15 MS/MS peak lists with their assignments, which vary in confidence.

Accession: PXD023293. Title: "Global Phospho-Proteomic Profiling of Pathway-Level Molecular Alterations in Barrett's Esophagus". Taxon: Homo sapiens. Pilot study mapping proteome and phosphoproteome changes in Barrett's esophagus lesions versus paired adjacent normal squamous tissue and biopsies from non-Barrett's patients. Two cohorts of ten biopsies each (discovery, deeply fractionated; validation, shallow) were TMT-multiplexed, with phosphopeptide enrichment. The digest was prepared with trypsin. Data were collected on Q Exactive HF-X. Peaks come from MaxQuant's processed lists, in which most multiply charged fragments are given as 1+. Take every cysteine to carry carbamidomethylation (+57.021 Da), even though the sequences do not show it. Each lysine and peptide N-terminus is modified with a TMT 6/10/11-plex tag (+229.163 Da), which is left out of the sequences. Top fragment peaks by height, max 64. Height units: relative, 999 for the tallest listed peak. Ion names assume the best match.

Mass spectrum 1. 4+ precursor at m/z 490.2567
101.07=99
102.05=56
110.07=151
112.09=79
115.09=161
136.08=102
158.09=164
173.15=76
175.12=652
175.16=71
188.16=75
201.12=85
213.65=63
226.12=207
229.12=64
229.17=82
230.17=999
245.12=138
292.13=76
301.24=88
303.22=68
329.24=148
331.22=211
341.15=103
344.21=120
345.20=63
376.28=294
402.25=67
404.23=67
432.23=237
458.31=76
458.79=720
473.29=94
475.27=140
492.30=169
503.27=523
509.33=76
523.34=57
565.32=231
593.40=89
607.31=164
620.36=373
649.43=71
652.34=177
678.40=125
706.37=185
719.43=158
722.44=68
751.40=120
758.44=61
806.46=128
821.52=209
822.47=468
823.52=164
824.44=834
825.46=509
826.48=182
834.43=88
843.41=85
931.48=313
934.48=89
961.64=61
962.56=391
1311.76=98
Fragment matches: 101.07 -> imm Q; 110.07 -> imm H; 112.09 -> imm R-NH3; 158.09 -> y1-NH3; 175.12 -> y1; 230.17 -> whole tag; 341.15 -> int PQD; 345.20 -> b1; 404.23 -> a2; 432.23 -> b2; 475.27 -> a3; 503.27 -> b3; 607.31 -> y5; 706.37 -> y6; 834.43 -> y7; 843.41 -> b6; 931.48 -> y8
Rank 1: DSAPQDLAPQVSAHHR 99%
Modified residues: only the fixed ones | Molecular formula: C80[13C]4H133N26[15N]O27 | Share of listed intensity explained: 34%

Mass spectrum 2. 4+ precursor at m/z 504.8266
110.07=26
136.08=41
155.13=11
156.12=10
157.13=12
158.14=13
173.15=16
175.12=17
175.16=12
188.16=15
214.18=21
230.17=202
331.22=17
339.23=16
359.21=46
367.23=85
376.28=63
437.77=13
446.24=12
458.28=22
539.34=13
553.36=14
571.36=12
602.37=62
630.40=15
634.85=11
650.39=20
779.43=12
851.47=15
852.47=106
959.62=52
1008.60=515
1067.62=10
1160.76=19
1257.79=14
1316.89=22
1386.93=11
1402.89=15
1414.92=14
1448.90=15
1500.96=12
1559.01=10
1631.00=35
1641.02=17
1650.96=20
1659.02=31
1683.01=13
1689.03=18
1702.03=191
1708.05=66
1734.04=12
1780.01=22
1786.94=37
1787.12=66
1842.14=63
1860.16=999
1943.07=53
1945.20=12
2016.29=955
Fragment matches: 230.17 -> whole tag; 331.22 -> a1; 359.21 -> b1; 376.28 -> y1; 458.28 -> b2; 553.36 -> y8(3+); 571.36 -> b3; 602.37 -> y3; 959.62 -> y4; 1316.89 -> y5; 1386.93 -> a6; 1414.92 -> b6; 1559.01 -> y7; 1641.02 -> b8; 2016.29 -> precursor
Rank 1: EVIEKKPEK 90%
Modified residues: only the fixed ones | Molecular formula: C81[13C]16H166N16[15N]4O24 | Share of listed intensity explained: 36%

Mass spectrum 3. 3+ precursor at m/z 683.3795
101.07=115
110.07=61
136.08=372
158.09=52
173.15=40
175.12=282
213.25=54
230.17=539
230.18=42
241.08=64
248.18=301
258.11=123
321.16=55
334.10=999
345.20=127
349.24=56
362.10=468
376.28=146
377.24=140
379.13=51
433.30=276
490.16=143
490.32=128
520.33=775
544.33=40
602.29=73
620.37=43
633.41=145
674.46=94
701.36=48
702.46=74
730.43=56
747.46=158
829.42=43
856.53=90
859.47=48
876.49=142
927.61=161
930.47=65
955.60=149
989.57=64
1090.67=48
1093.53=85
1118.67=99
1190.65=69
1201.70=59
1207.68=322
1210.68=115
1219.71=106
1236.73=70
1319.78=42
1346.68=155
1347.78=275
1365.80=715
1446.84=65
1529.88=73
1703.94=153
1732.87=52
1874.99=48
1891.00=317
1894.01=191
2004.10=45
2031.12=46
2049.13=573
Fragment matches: 101.07 -> imm Q; 136.08 -> imm Y; 158.09 -> y1-NH3; 175.12 -> y1; 230.17 -> whole tag; 321.16 -> y2-NH3; 345.20 -> b1; 602.29 -> y4; 674.46 -> a2; 701.36 -> y5; 702.46 -> b2; 829.42 -> y6; 856.53 -> b4; 927.61 -> a5; 930.47 -> y7; 955.60 -> b5; 1090.67 -> a6; 1093.53 -> y8; 1118.67 -> b6; 1201.70 -> b7-H2O; 1219.71 -> b7; 1319.78 -> a8; 1346.68 -> y11; 1347.78 -> b8; 1446.84 -> b9; 1529.88 -> b10-H2O; 1703.94 -> y12
Rank 1: DKPGVYTQVTYYR 99%
Modified residues: only the fixed ones | Molecular formula: C89[13C]8H148N20[15N]2O26 | Share of listed intensity explained: 33%

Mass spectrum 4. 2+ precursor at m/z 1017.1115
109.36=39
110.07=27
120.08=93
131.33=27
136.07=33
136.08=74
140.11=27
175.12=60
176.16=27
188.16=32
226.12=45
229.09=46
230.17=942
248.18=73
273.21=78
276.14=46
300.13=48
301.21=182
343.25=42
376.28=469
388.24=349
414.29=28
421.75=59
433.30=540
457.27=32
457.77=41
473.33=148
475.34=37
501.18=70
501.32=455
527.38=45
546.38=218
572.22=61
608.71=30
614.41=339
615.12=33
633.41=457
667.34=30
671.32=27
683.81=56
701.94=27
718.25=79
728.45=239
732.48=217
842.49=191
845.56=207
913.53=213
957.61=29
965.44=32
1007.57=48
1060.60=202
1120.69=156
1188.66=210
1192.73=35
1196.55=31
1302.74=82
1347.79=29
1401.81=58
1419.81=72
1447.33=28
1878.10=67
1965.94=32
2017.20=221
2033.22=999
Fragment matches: 120.08 -> imm F; 229.09 -> int NN; 230.17 -> whole tag; 273.21 -> a1; 276.14 -> int FQ; 300.13 -> int NNA; 301.21 -> b1; 376.28 -> y1; 388.24 -> b2; 433.30 -> y2; 473.33 -> a3; 501.32 -> b3; 546.38 -> y3; 614.41 -> b4; 633.41 -> y4; 728.45 -> b5; 732.48 -> y5; 842.49 -> b6; 845.56 -> y6; 913.53 -> b7; 1060.60 -> b8; 1120.69 -> y8; 1188.66 -> b9; 1401.81 -> y11-H2O; 1419.81 -> y11; 2033.22 -> precursor
Rank 1: ASLINNAFQLVSIGK 99%
Modified residues: only the fixed ones | Molecular formula: C87[13C]8H159N21[15N]2O25 | Share of listed intensity explained: 80%

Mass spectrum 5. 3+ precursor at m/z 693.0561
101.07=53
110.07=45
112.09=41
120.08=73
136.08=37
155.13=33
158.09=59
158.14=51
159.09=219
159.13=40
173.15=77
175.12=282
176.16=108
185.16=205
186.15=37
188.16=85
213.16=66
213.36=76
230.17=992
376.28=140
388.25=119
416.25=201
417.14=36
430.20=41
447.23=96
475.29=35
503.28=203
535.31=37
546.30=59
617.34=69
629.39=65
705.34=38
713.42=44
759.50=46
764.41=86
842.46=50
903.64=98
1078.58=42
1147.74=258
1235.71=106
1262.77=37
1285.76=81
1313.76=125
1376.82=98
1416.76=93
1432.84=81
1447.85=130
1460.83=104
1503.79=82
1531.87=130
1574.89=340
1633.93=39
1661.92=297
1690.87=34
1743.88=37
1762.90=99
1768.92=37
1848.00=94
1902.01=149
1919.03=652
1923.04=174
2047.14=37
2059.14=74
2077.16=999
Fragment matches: 112.09 -> imm R-NH3; 120.08 -> imm F; 158.09 -> y1-NH3; 159.09 -> imm W; 175.12 -> y1; 230.17 -> whole tag; 388.25 -> a1; 416.25 -> b1; 430.20 -> y5-NH3; 447.23 -> y5; 475.29 -> a2; 503.28 -> b2; 546.30 -> y6; 617.34 -> y7; 713.42 -> b4; 764.41 -> y8; 842.46 -> b5; 1235.71 -> y10; 1313.76 -> b7; 1432.84 -> a8; 1460.83 -> b8; 1531.87 -> b9; 1574.89 -> y13; 1661.92 -> y14; 2077.16 -> precursor
Rank 1: WSPLENKFAVGSGAR 99%
Modified residues: only the fixed ones | Molecular formula: C89[13C]8H151N23[15N]2O25 | Share of listed intensity explained: 57%

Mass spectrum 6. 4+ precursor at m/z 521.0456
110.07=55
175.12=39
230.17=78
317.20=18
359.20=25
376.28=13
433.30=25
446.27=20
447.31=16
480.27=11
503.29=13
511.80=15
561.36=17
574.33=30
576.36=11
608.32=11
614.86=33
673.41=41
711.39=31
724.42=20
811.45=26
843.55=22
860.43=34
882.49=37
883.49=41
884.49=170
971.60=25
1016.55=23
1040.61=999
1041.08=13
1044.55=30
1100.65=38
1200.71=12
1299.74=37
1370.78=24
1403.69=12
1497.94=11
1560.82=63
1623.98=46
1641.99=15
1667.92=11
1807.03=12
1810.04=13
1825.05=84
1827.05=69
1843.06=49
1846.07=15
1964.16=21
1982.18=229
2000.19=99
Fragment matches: 110.07 -> imm H; 175.12 -> y1; 230.17 -> whole tag; 446.27 -> y4; 503.29 -> b10(3+); 574.33 -> y5; 614.86 -> b7(2+); 711.39 -> y6; 843.55 -> b4; 971.60 -> b5; 1041.08 -> precursor(2+); 1100.65 -> b6; 1299.74 -> b8; 1370.78 -> b9
Rank 1: GKAQQEQAAHQASLR 90%
Modified residues: only the fixed ones | Molecular formula: C82[13C]8H151N27[15N]2O27 | Share of listed intensity explained: 16%

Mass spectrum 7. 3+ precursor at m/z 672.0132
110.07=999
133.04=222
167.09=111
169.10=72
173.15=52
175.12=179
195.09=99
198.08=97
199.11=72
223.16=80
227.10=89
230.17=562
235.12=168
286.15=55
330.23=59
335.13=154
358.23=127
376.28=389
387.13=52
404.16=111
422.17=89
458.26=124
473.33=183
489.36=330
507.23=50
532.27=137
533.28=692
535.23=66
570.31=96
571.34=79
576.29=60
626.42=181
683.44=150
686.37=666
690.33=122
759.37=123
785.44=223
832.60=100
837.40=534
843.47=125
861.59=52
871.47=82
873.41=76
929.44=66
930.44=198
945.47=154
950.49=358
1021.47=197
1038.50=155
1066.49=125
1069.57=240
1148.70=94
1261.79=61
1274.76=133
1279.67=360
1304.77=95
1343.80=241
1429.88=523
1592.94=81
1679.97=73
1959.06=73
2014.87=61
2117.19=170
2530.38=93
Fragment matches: 110.07 -> imm H; 133.04 -> imm C(cam); 230.17 -> whole tag; 376.28 -> y1; 387.13 -> int CPE; 458.26 -> b2; 489.36 -> y2; 571.34 -> b3; 626.42 -> y3; 683.44 -> y4; 686.37 -> b4; 785.44 -> b5; 843.47 -> y5; 945.47 -> b6; 1069.57 -> y7
Rank 1: NNIDVCPECGHLK 99%
Modified residues: only the fixed ones | Molecular formula: C79[13C]8H142N22[15N]2O26S2 | Share of listed intensity explained: 39%

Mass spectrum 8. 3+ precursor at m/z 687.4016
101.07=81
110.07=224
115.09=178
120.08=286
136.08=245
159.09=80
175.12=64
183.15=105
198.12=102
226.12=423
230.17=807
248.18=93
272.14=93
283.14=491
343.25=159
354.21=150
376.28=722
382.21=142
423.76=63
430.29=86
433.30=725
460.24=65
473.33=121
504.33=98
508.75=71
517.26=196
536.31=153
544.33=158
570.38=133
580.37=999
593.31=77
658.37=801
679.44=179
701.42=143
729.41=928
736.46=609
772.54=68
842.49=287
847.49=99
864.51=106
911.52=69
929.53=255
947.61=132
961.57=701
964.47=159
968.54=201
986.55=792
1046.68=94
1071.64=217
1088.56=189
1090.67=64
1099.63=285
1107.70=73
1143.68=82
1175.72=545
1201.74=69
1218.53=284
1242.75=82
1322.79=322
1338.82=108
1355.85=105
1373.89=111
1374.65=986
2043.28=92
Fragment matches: 101.07 -> imm Q; 120.08 -> imm F; 198.12 -> int PQ-CO; 226.12 -> int PQ; 230.17 -> whole tag; 283.14 -> int PQG; 343.25 -> b1; 376.28 -> y1; 382.21 -> int PQGV; 430.29 -> b2; 433.30 -> y2; 544.33 -> b3; 580.37 -> y3; 658.37 -> b4; 679.44 -> y4; 701.42 -> a5; 729.41 -> b5; 736.46 -> y5; 842.49 -> b6; 847.49 -> y6-NH3; 864.51 -> y6; 911.52 -> b7-H2O; 929.53 -> b7; 961.57 -> y7; 968.54 -> b8-H2O; 986.55 -> b8; 1071.64 -> a9; 1099.63 -> b9
Rank 1: LSNNALSGLPQGVFGK 99%
Modified residues: only the fixed ones | Molecular formula: C87[13C]8H156N22[15N]2O26 | Share of listed intensity explained: 65%

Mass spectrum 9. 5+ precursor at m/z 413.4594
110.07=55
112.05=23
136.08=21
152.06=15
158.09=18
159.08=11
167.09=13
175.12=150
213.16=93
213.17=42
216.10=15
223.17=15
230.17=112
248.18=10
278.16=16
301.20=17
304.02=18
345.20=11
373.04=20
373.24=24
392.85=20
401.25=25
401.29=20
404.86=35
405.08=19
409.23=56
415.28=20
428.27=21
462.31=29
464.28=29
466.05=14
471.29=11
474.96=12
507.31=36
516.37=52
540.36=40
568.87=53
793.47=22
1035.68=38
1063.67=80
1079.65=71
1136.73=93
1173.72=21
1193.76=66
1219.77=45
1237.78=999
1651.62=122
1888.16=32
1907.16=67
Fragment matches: 110.07 -> imm H; 136.08 -> imm Y; 230.17 -> whole tag; 464.28 -> y6(2+); 540.36 -> b5(2+); 568.87 -> b6(2+); 1136.73 -> b6
Rank 1: ILKHEGLGAFYK 40% / DPVKTLRPTPARPR with an M+1 precursor 5%

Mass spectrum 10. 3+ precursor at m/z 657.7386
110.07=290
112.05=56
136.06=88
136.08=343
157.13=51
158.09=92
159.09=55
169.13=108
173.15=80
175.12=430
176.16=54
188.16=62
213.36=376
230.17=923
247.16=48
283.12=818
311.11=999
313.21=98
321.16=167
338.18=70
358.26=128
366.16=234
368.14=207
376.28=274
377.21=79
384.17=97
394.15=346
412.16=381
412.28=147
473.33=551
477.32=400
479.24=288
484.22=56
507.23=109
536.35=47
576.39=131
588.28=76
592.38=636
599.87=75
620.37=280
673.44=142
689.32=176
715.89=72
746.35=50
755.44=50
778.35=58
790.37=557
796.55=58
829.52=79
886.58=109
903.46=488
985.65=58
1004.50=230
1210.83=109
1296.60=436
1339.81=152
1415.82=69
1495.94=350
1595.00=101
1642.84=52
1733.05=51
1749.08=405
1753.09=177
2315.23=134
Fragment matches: 230.17 -> whole tag; 358.26 -> y1-H2O; 376.28 -> y1; 377.21 -> b1; 412.28 -> b2-CH4SO; 473.33 -> y2; 1495.94 -> y9; 1595.00 -> y10
Rank 1: M(+15.99)VPLLNKNNPK 90%
Modified residues: oxidation on M1 | Molecular formula: C80[13C]12H158N19[15N]3O22S | Share of listed intensity explained: 18%

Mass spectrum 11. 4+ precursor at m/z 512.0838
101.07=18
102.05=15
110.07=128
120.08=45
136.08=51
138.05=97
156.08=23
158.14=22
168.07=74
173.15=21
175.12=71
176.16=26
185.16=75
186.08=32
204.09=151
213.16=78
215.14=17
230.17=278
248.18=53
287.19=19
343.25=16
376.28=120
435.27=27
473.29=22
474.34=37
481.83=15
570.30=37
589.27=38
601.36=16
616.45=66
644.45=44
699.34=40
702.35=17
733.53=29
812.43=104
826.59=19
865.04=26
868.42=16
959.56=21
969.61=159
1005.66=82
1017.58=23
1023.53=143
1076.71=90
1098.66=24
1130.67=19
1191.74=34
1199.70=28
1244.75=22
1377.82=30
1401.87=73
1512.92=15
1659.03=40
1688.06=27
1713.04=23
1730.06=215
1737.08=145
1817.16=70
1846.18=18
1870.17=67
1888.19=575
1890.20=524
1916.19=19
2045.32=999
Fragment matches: 102.05 -> imm E; 230.17 -> whole tag; 287.19 -> b1; 376.28 -> y1; 616.45 -> a2; 644.45 -> b2; 733.53 -> y2; 1199.70 -> b7; 1401.87 -> y8; 2045.32 -> precursor
Rank 1: GKTPEEVLKK 90%
Modified residues: only the fixed ones | Molecular formula: C82[13C]16H169N17[15N]4O24 | Share of listed intensity explained: 31%

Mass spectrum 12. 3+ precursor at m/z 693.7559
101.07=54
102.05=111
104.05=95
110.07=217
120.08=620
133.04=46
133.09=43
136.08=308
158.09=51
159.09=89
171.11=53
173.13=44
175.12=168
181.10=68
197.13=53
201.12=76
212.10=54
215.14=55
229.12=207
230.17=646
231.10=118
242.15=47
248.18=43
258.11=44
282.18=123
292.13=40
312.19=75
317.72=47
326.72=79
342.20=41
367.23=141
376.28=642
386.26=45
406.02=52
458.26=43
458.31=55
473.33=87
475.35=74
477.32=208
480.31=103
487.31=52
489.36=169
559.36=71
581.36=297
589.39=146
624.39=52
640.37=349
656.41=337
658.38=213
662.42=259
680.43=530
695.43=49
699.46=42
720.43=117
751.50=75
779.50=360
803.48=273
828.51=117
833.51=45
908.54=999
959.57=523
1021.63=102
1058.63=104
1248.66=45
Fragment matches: 102.05 -> imm E; 110.07 -> imm H; 120.08 -> imm F; 158.09 -> y1-NH3; 171.11 -> int IG; 173.13 -> int TV-CO; 175.12 -> y1; 197.13 -> int IT-H2O; 201.12 -> int TV; 215.14 -> int IT; 229.12 -> int VE; 230.17 -> whole tag; 282.18 -> b3-H2O(2+); 312.19 -> int PTL; 342.20 -> int VEL; 367.23 -> b1; 458.31 -> y4; 480.31 -> b2; 559.36 -> y5; 581.36 -> b3; 656.41 -> y6; 662.42 -> b4-H2O; 680.43 -> b4; 751.50 -> a5; 779.50 -> b5; 803.48 -> y7; 908.54 -> b6; 959.57 -> y9; 1021.63 -> b7; 1058.63 -> y10
Rank 1: HITVVELVGVFPTLIGR 99%
Modified residues: only the fixed ones | Molecular formula: C95[13C]4H164N23[15N]O24 | Share of listed intensity explained: 65%

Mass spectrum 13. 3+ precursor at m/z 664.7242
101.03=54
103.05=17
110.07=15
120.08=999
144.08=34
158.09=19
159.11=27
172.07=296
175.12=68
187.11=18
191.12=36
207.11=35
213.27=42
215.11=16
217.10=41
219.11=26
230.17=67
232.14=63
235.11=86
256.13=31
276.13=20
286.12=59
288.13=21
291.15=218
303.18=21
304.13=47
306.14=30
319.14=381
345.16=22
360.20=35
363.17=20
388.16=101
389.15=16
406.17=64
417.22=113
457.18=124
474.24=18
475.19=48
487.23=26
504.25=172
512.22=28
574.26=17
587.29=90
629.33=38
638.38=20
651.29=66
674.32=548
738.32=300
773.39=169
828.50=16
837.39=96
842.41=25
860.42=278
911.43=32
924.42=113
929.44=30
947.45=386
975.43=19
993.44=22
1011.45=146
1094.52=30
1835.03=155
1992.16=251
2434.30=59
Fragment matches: 230.17 -> whole tag; 474.24 -> b2; 1992.16 -> precursor
Rank 1: EDSNLTLQEKK 50%

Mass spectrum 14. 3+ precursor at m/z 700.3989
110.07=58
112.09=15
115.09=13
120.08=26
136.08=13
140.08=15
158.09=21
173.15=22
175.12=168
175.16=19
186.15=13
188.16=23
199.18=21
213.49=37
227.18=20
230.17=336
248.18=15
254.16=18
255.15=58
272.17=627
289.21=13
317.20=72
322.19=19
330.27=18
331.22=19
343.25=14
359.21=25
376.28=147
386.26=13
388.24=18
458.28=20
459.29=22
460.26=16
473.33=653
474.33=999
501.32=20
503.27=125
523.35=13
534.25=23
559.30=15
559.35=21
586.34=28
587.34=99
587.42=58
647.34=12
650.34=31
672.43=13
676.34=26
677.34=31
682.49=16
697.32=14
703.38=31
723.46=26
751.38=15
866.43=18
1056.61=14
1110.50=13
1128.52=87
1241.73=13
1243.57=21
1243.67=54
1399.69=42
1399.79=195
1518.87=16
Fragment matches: 112.09 -> imm R-NH3; 120.08 -> imm F; 158.09 -> y1-NH3; 175.12 -> y1; 230.17 -> whole tag; 331.22 -> y2; 343.25 -> b1; 459.29 -> y3; 1243.67 -> y10
Rank 1: LAEDVVTFQTLPPQRR 60% / GGRGKASPTSFHVSPR 10%

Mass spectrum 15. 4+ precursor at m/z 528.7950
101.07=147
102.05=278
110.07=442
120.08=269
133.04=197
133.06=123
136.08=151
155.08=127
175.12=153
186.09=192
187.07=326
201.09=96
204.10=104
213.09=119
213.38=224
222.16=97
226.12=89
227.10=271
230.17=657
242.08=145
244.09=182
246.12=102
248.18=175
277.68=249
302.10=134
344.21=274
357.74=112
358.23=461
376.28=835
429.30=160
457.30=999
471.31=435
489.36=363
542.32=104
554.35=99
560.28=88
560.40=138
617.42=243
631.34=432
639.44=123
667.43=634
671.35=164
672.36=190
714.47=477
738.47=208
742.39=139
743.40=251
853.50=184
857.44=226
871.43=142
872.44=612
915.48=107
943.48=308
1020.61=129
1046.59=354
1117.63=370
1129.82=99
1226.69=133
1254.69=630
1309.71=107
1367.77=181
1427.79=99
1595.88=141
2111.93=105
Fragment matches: 101.07 -> imm Q; 102.05 -> imm E; 133.04 -> imm C(cam); 226.12 -> int PGA; 230.17 -> whole tag; 357.74 -> y5(2+); 358.23 -> b1; 376.28 -> y1; 471.31 -> b2; 489.36 -> y2; 560.40 -> y3; 617.42 -> y4; 631.34 -> b3; 714.47 -> y5; 857.44 -> b5
Rank 1: QICPEVENAQPGALK 99%
Modified residues: only the fixed ones | Molecular formula: C86[13C]8H156N22[15N]2O28S | Share of listed intensity explained: 32%